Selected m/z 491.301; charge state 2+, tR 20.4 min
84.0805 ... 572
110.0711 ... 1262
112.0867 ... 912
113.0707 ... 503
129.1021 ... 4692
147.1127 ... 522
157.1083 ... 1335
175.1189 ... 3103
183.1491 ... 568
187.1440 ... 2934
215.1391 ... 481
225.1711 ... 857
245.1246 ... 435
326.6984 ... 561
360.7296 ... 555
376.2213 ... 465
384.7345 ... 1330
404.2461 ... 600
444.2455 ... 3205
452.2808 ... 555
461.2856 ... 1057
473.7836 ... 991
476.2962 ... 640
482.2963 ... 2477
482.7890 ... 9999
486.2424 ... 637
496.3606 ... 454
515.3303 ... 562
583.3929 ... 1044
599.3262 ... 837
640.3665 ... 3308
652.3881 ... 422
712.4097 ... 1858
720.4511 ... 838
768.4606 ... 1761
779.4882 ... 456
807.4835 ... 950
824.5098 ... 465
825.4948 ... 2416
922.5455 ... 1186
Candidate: RIILSHSR (prob. 99%)
Formula: C42H76N16O11; Calculated monoisotopic mass: 980.5879 Da; Backbone bonds with an ion: 7 of 7; Precursor neutral mass: 980.587 Da; Residues whose order the peaks leave open: none
Matched peaks: y1 (175.1189) | y4 (486.2424) | y5 (599.3262) | y6 (712.4097) | y7 (825.4948) | b4 (496.3606) | b5 (583.3929) | b6 (720.4511) | b6 2+ (360.7296) | b7 (807.4835) | b7 2+ (404.2461) | y1-H2O (157.1083) | y2-NH3 (245.1246) | a7 (779.4882) | parent-H2O 2+ (482.2963) | parent-NH3 2+ (482.7890) | immonium H (110.0711) | immonium R-NH3 (112.0867)

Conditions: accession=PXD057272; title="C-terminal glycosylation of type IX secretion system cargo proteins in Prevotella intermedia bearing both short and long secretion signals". Material from Prevotella intermedia ATCC 25611 = DSM 20706 was analysed. Experimental condition: strain: ATCC 25611; medium: brain-heart infusion and tryptic soy broth with hemin, vitamin K and cysteine; time: 24 h growth. Proteins were proteolysed with trypsin. Measurements were performed with Orbitrap Fusion Lumos as the instrument.